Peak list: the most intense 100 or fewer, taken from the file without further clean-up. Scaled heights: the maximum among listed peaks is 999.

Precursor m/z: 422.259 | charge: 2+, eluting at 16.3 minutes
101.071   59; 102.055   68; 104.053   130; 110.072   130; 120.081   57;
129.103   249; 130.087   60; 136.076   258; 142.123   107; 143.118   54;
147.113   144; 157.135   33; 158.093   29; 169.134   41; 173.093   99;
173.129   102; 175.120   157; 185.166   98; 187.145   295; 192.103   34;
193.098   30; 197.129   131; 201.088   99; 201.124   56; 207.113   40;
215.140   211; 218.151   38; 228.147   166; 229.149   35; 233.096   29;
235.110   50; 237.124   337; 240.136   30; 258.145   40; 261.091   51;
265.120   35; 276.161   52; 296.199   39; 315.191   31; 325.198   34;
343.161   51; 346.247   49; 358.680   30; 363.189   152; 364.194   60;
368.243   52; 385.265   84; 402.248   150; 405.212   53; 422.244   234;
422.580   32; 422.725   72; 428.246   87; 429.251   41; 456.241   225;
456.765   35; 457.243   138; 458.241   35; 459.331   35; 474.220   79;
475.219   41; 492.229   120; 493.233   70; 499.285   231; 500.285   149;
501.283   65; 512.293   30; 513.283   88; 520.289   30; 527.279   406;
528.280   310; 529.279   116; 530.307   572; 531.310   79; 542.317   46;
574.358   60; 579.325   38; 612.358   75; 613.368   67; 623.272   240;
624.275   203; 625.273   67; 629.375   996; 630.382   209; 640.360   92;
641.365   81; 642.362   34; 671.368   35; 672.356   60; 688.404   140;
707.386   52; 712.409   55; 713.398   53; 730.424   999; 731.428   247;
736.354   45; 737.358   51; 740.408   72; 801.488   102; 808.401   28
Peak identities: 101.071 Q immonium; 158.093 y1-NH3; 175.120 y1; 187.145 a2; 197.129 b2-H2O; 215.140 b2; 296.199 b3-H2O; 315.191 y5++; 402.248 y3; 512.293 y4-H2O; 513.283 y4-NH3; 530.307 y4; 531.310 y4 iso1; 629.375 y5; 630.382 y5 iso1; 712.409 y6-H2O; 713.398 y6-NH3; 730.424 y6; 731.428 y6 iso1
Assignment: ITVQNLR
Reliability: 0.99
Molecular formula: C36H66N12O11
Matched intensity: 37%
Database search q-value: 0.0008
Protein: Haloacid dehalogenase/epoxide hydrolase:ATPase, E1-E2 type:Heavy metal transport/detoxification protein (MMP1165, Q6LY28)
Residues: 544-550
Neutral mass: 842.503 Da
Probable co-eluting peptide: RAPMAIMESEK, 3+, precursor 421.55. Ions: 147.113 y1; 228.147 b2; 325.198 b3; 363.189 y3; 456.241 b4; 492.229 y4; 527.279 b5; 623.272 y5; 640.360 b6; 736.354 y6

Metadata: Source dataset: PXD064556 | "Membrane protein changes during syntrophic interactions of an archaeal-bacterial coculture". The study's record names Nitratidesulfovibrio vulgaris str. Hildenborough and Methanococcus maripaludis S2. Sample details: material: whole cells; medium: CCMA medium, anaerobic, 37 °C; time: stationary phase. The digesting enzyme was trypsin. The spectra come from Orbitrap Exploris 480, and fragmentation was by HCD.